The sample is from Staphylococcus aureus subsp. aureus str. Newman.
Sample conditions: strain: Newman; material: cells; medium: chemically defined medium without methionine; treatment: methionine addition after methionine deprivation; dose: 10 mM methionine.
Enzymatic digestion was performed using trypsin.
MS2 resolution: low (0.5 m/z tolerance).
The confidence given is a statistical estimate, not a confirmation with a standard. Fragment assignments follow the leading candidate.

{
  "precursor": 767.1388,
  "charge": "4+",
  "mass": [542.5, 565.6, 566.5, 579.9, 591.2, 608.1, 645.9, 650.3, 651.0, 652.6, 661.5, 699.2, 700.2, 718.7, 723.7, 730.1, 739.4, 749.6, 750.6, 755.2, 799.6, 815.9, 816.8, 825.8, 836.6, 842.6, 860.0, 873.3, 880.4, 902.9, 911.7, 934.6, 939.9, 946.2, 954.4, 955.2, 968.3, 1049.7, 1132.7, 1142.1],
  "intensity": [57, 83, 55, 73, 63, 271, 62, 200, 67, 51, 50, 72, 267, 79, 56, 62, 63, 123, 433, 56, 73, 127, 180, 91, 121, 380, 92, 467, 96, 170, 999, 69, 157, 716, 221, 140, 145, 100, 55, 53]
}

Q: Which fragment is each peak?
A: 700.2 is y12++, 750.6 is y13++ +T, 815.9 is y14++ +M, 873.3 is y15++ +N, 954.4 is y16++ +Y, 860.0 is y21+++, 902.9 is y22+++ +E, 946.2 is y23+++ +E, 579.9 is b9++, 661.5 is b10++ +Y, 934.6 is b15++, 842.6 is y7-H2O+, 1142.1 is y19-H2O++

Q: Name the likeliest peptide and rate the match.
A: {"TEEEEFR[+10.0083]NIYNMTVTQIPTNK[+8.0142]PVQR[+10.0083]": 0.99}

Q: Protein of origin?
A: Protein translocase subunit SecA 1 (secA1, A6QF62), residues 382 to 406.